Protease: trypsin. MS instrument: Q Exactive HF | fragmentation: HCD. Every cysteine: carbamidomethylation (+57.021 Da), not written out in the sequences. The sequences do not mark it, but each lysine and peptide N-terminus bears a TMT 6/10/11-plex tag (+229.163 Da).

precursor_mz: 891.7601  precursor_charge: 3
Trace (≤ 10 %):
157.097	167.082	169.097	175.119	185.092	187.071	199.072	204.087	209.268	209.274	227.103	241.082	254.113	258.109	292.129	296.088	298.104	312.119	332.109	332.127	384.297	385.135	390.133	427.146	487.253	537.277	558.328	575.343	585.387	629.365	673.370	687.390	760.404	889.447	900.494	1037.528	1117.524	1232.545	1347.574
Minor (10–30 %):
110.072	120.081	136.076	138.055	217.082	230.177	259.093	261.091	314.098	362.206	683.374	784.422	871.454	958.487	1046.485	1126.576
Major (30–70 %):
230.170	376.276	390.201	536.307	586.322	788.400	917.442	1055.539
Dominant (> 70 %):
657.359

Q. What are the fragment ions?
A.
m/z 120.081: Imm-F
m/z 157.097: PS-28 internal
m/z 167.082: PS-18 internal
m/z 169.097: AP internal
m/z 185.092: PS internal
m/z 187.071: AD internal
m/z 199.072: DT-18 internal
m/z 217.082: DT internal
m/z 230.170: cleaved tag
m/z 241.082: EE-18 internal
m/z 259.093: EE internal
m/z 261.091: ME internal
m/z 314.098: DDT-18 internal
m/z 332.109: DDT internal
m/z 332.127: AME internal
m/z 362.206: a1
m/z 376.276: y1
m/z 390.133: MEE internal
m/z 390.201: b1
m/z 487.253: b2
m/z 536.307: y2
m/z 558.328: a3
m/z 586.322: b3
m/z 629.365: a4
m/z 657.359: b4
m/z 683.374: y3
m/z 760.404: a5
m/z 784.422: y4
m/z 788.400: b5
m/z 871.454: y5
m/z 889.447: a6
m/z 917.442: b6
m/z 958.487: y6
m/z 1037.528: y7-18
m/z 1046.485: b7
m/z 1055.539: y7
m/z 1117.524: b8
m/z 1126.576: y8
m/z 1232.545: b9
m/z 1347.574: b10

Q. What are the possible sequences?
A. CPVAMEEADDTVAPSSTFCK
Match probability: 99%

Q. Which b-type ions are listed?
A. b1, b2, b3, b4, b5, b6, b7, b8, b9 and b10.

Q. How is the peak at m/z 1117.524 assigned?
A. m/z 1117.524: b8, the first 8 residues (CPVAMEEA), charge 1+.

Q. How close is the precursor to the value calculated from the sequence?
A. The calculated m/z equals 891.7585; accordingly, the error equals +1.8 ppm.